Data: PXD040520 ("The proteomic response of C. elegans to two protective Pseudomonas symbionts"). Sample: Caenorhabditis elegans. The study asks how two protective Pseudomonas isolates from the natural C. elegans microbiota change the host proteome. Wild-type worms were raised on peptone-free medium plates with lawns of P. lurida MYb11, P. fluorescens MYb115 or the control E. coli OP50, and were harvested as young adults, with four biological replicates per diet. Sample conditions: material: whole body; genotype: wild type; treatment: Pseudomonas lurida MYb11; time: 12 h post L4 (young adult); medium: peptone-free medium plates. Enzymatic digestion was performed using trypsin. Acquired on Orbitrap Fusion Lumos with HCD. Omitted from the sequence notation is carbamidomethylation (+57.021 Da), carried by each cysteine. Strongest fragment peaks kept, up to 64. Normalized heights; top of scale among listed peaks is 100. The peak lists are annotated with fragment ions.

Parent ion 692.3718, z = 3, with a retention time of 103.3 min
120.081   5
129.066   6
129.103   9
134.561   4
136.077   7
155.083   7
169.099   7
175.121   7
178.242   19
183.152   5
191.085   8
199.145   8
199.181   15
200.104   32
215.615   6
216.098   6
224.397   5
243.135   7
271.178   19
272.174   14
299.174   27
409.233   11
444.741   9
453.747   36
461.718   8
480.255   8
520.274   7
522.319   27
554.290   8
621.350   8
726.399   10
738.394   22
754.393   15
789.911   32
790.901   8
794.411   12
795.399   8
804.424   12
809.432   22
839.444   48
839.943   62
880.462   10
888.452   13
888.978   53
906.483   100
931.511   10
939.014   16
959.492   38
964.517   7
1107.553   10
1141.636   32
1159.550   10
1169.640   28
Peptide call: none found
Precursor neutral mass: 2074.094 Da